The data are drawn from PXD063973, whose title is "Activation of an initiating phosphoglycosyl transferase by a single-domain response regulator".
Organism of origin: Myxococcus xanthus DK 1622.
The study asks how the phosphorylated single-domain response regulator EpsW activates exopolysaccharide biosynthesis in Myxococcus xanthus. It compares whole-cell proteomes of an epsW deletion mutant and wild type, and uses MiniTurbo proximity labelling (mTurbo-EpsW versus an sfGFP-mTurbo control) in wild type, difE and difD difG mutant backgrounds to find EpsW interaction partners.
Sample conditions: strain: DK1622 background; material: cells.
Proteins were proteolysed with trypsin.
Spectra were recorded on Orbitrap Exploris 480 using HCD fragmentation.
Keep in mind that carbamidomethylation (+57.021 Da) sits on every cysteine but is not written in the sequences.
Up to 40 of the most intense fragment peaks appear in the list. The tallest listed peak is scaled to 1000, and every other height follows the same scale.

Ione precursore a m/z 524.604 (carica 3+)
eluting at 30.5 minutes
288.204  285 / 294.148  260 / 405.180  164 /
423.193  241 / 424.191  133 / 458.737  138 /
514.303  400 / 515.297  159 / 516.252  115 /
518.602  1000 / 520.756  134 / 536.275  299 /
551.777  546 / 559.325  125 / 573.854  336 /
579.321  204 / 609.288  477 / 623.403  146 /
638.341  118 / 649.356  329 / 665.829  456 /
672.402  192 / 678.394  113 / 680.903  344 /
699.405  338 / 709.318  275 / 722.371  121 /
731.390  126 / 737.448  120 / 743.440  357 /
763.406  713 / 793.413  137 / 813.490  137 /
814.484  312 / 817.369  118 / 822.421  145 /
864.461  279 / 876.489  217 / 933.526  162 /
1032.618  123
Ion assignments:
288.204	y(2)+ +LR
514.303	y(4)+ +PE
458.737	y(7)++ +MRD
551.777	y(8)++ +W
609.288	y(9)++ +D
665.829	y(10)++ +L
722.371	y(11)++ +L
638.341	b(5)-H2O+
520.756	b(8)-H2O++
518.602	precursor-H2O+++
Top hit: QLLDWMRDPELR
Match probability: 0.99
Elemental formula: C69H110N20O20S
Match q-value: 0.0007
Source protein: Non-ribosomal peptide synthase/polyketide synthase Ta1 (MXAN_3935, Q1D5F8)
Location: 8608-8619
Measured neutral mass: 1570.790 Da